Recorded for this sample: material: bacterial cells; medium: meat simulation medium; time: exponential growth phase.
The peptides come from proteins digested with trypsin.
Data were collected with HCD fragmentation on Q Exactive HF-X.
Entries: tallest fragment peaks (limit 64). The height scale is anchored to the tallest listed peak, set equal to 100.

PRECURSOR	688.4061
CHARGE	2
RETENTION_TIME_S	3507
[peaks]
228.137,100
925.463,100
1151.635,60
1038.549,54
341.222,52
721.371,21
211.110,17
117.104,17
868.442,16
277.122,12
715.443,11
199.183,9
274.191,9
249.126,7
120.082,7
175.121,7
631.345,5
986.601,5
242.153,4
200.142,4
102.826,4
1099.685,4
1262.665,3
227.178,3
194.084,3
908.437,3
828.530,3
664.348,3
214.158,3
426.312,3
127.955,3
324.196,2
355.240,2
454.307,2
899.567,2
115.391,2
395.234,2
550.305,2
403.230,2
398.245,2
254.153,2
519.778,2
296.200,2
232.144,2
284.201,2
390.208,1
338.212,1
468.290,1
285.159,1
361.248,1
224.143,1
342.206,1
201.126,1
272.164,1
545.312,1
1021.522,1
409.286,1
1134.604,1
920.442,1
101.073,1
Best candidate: FELSALPSGILTK (fairly high)
Modifications: none | Elemental formula: C64H106N14O19 | Monoisotopic mass: 1374.7759 Da | Cleavages seen: 6 of 12 | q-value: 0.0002 | Measured neutral mass: 1374.798 Da | Order taken from the database: F1-E2, P7-I10, L11-K13
Peak annotations:
- imm. F, 120.08
- a2, 249.13
- b2, 277.12
- y3, 361.25
- b3, 390.21
- y7, 715.44
- y8, 828.53
- y9, 899.57
- y10, 986.60
- y11, 1099.69